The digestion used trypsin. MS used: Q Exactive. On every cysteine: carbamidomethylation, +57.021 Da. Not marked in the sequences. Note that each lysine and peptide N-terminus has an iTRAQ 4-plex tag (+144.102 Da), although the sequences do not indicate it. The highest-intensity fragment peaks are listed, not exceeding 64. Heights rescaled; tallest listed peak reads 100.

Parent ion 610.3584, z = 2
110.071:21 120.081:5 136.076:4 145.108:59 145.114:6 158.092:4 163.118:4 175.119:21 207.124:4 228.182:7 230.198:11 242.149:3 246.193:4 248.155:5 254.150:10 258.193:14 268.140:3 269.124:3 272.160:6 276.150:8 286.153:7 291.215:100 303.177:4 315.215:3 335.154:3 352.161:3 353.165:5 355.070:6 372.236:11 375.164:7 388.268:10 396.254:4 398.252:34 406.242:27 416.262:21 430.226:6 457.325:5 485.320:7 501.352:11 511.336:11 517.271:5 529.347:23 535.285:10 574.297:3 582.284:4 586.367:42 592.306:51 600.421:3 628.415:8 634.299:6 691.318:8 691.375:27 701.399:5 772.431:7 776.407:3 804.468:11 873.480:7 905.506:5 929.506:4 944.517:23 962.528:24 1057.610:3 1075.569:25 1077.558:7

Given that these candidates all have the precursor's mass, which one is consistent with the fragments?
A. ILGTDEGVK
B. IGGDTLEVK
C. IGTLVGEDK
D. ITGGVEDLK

C
Count of matched b and y ions: 6 for A, 8 for B, 13 for C and 7 for D.

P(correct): 99%
Fragment annotation: 145.108 = cleaved tag; 230.198 = a1; 254.150 = int GTL-H2O; 258.193 = b1; 272.160 = int GTL; 291.215 = y1; 315.215 = b2; 388.268 = a3; 398.252 = b3-H2O; 406.242 = y2; 416.262 = b3; 501.352 = a4; 511.336 = b4-H2O; 517.271 = y3-H2O; 529.347 = b4; 535.285 = y3; 574.297 = y4-H2O; 592.306 = y4; 600.421 = a5; 628.415 = b5; 691.375 = y5; 905.506 = y7; 929.506 = b8; 944.517 = y8-H2O; 962.528 = y8